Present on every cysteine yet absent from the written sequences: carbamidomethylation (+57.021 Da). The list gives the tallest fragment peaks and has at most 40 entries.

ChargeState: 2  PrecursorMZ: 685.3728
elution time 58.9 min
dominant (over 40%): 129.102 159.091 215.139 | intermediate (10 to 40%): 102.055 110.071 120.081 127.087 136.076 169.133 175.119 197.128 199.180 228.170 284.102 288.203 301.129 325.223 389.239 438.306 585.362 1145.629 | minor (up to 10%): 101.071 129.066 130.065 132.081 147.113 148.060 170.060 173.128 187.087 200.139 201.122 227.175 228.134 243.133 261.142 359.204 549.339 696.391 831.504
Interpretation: EIWNIEPVKLE
Confidence: near certain, 99%
Mods: none; Calculated mass: 1368.7289 Da; Bond coverage: 5 of 10; Observed mass: 1368.731 Da
Peak labels:
a1 102.055
y1 148.060
immonium W 159.091
a2 215.139
b2 243.133
y2 261.142
PVK internal 325.223
y3 389.239
PVKL internal 438.306
y5 585.362
y6-H2O 696.391

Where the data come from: enzyme=trypsin. The peptide ions were fragmented by HCD.